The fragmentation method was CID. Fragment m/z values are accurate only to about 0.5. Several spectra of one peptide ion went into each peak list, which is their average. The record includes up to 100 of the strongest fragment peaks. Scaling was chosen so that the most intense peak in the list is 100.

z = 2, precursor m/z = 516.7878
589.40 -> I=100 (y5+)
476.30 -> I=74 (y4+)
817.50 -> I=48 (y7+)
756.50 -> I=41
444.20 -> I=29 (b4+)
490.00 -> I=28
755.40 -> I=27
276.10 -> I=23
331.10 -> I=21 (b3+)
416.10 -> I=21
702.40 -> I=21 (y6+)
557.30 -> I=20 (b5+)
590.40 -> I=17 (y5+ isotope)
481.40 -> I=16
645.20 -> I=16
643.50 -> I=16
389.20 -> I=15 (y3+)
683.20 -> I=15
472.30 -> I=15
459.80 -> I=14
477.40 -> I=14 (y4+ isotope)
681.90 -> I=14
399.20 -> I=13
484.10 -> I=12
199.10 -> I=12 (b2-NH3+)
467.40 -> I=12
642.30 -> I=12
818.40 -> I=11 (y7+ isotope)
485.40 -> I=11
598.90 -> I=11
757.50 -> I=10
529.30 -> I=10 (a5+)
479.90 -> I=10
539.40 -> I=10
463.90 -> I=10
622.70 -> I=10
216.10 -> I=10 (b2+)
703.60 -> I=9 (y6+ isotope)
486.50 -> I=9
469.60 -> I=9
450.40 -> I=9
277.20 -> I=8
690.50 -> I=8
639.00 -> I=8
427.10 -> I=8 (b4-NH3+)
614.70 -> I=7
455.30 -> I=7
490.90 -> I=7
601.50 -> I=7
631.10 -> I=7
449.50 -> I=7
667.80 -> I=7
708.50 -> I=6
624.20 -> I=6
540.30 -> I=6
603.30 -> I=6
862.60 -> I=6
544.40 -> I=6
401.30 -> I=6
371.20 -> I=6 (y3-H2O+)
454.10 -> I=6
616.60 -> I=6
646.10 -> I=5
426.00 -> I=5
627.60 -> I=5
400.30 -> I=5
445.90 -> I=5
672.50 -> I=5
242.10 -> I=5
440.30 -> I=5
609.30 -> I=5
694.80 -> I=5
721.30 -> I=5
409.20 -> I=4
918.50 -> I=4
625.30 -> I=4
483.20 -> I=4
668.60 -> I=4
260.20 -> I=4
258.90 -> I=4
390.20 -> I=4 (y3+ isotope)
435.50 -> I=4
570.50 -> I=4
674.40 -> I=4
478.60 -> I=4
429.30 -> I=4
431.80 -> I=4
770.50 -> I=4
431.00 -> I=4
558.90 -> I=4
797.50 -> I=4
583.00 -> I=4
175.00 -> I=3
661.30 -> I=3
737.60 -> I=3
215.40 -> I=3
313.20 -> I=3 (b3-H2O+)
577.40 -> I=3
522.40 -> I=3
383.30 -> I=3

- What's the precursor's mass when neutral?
  1031.561 Da, i.e. (m/z − 1.00728) × 2.

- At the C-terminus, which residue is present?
  The residue is arginine (R).

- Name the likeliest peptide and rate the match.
  #1 TNDILSTLR [98%]